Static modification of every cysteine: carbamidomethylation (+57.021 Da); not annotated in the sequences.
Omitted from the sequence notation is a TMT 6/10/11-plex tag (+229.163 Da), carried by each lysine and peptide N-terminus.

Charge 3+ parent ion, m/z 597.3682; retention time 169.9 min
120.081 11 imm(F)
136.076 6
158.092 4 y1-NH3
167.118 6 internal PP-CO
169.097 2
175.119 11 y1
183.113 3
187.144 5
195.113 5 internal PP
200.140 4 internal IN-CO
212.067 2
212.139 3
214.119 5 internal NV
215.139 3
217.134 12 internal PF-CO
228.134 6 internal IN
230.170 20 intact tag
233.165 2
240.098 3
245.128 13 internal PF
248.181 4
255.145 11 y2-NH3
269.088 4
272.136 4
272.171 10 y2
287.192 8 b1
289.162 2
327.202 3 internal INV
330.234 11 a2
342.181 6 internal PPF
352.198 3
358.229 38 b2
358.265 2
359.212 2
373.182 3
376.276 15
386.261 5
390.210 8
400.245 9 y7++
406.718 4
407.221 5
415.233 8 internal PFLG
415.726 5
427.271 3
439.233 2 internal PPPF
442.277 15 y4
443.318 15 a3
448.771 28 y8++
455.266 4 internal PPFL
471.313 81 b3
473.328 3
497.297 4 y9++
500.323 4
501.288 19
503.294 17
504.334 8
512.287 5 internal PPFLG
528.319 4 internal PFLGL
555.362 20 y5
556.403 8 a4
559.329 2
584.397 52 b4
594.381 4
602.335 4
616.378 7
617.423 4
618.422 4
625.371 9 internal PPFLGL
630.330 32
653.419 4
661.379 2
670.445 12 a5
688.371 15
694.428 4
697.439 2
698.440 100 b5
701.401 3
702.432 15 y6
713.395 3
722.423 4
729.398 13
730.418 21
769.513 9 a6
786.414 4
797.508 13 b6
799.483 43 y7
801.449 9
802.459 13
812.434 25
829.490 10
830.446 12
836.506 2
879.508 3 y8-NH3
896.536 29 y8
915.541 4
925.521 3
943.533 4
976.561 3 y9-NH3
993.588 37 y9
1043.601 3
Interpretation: GALINVPPPFLGLPR
Reliability: almost certain, 99%
PTMs: only the fixed ones
Molecular formula: C83[13C]4H141N20[15N]O19
Calculated monoisotopic mass: 1789.0817 Da
Matched intensity: 66%
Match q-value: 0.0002
Organism: Homo sapiens
Order taken from the database: G12-L13

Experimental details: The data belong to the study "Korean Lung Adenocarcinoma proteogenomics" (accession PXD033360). Sample: Homo sapiens. The proteins were cleaved with trypsin. Which instrument and fragmentation? Q Exactive and HCD.